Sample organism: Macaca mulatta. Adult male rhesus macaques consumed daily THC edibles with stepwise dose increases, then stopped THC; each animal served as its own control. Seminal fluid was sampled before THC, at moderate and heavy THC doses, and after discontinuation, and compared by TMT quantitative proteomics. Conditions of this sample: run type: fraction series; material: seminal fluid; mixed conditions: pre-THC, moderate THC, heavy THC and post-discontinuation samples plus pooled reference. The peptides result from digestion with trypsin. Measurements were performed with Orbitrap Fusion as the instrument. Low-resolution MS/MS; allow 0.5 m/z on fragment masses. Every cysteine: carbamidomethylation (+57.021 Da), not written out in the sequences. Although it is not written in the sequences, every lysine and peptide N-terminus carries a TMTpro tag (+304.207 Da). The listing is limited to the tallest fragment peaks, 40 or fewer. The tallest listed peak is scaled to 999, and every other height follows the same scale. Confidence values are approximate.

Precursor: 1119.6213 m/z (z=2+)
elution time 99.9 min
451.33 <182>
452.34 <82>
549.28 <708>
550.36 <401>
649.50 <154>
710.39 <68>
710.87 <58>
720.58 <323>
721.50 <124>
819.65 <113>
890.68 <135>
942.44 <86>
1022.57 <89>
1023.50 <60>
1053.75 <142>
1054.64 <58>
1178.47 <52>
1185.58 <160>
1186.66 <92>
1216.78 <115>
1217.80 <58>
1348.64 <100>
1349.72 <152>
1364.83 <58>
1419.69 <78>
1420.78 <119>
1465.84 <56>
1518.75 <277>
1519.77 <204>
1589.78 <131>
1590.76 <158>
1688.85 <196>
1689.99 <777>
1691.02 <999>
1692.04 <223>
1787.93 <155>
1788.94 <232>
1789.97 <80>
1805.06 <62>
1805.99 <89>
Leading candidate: EDPQTFYYAVAVVK
Posterior probability: 99%
Mods: only the fixed ones; Mass error: +2.3 ppm; Share of listed intensity explained: 76%; Bond coverage: 10 of 13; Precursor neutral mass: 2237.228 Da; Residues the ladder does not order: P3-F6
Explained peaks: 451.33 is y1; 649.50 is y3; 720.58 is y4; 819.65 is y5; 890.68 is y6; 1053.75 is y7; 1216.78 is y8; 1689.99 is y12; 1805.06 is y13; 549.28 is b2; 1022.57 is b6; 1185.58 is b7; 1348.64 is b8; 1419.69 is b9; 1518.75 is b10; 1589.78 is b11; 1688.85 is b12; 1787.93 is b13; 721.50 is y4+i; 1023.50 is b6+i; 1054.64 is y7+i; 1186.66 is b7+i; 1217.80 is y8+i; 1519.77 is b10+i; 1590.76 is b11+i; 1691.02 is y12+i